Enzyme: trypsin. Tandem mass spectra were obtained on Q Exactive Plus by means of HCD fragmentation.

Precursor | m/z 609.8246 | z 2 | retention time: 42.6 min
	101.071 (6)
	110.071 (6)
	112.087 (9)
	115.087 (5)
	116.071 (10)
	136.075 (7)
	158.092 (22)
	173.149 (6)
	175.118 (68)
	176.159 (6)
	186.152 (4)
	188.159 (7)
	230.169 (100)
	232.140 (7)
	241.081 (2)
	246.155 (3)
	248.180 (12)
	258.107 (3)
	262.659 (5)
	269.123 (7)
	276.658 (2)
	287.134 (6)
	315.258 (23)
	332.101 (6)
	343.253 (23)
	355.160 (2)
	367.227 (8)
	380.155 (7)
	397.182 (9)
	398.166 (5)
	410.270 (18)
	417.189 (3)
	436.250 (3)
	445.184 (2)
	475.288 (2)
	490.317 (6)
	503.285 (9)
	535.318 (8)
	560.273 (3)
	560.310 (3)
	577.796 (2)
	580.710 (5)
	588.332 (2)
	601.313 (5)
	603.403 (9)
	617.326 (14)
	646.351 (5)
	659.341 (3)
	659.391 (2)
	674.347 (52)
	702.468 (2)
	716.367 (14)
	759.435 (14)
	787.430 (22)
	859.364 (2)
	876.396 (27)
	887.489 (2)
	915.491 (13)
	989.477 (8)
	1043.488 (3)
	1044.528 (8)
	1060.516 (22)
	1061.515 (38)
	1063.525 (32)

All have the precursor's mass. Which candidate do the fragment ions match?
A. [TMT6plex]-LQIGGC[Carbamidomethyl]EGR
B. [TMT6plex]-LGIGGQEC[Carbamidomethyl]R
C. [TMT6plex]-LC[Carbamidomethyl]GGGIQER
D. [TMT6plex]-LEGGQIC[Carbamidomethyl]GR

Chosen: C ([TMT6plex]-LC[Carbamidomethyl]GGGIQER).

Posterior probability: 0.99
Peaks accounted for: [(175.118, "y(1)"), (659.341, "y(6)"), (716.367, "y(7)"), (876.396, "y(8)"), (343.253, "b(1)"), (503.285, "b(2)"), (560.310, "b(3)"), (617.326, "b(4)"), (674.347, "b(5)"), (787.430, "b(6)"), (915.491, "b(7)"), (1044.528, "b(8)"), (158.092, "y(1)-17"), (287.134, "y(2)-17"), (859.364, "y(8)-17"), (315.258, "a(1)"), (475.288, "a(2)"), (646.351, "a(5)"), (759.435, "a(6)"), (887.489, "a(7)"), (601.313, "precursor-17^2+"), (258.107, "int QE"), (332.101, "int C[Carbamidomethyl]GGG"), (101.071, "imm. Q"), (112.087, "imm. R-17"), (230.169, "tag ion")]